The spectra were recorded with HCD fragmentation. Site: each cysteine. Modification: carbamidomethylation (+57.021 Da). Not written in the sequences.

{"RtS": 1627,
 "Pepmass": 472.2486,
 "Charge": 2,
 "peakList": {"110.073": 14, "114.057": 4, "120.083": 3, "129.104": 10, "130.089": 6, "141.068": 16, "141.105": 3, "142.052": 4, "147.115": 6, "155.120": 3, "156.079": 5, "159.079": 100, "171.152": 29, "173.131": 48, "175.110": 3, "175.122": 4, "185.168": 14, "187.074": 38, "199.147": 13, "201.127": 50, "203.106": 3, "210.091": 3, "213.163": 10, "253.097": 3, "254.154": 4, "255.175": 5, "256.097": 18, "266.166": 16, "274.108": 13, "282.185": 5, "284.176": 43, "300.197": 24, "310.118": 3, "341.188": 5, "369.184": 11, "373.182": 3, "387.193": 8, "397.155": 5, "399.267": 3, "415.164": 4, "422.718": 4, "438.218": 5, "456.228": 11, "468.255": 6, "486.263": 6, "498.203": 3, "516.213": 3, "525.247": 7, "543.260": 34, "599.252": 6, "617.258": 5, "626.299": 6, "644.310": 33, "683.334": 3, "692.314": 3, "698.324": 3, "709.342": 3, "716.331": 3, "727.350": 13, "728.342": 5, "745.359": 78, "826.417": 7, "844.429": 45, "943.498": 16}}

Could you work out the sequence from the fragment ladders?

The neutral mass calculated from the precursor m/z 472.2486 and charge 2+ is 942.483 Da.

y ions, from the C-terminus, starting at water plus a proton (19.018):
y1 147.115: +128.097 = K
y2 284.176: +137.061 = H
y4 456.228: +172.052 = maybe D + G; order not shown
y5 543.260: +87.032 = S
y6 644.310: +101.050 = T
y7 745.359: +101.049 = T
y8 844.429: +99.070 = V
From the final y ion to the full peptide (MH+): 99.06 = V

b ladder from the N-terminus, baseline proton = 1.007:
b2 199.147: +198.140 = a gap consistent with V + V
b3 300.197: +101.050 = T

The steps fix VVTTS<172.052>HK, where a mass stands for residues that they leave open.

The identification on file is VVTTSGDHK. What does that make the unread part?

172.052: GD, 172.048 by calculation
The peptide's calculated mass is 942.477 Da.

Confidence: high
Matched peaks:
110.07	imm. H
129.10	y1-H2O
130.09	y1-NH3
147.12	y1
171.15	a2
173.13	VT-CO internal
175.11	TT-CO internal
199.15	b2
201.13	VT internal
203.11	TT internal
253.10	DH internal
266.17	y2-H2O
282.19	b3-H2O
284.18	y2
300.20	b3
310.12	GDH internal
373.18	y7++
397.16	SGDH internal
422.72	y8++
438.22	y4-H2O
456.23	y4
525.25	y5-H2O
543.26	y5
626.30	y6-H2O
644.31	y6
727.35	y7-H2O
745.36	y7
826.42	y8-H2O
844.43	y8
943.50	precursor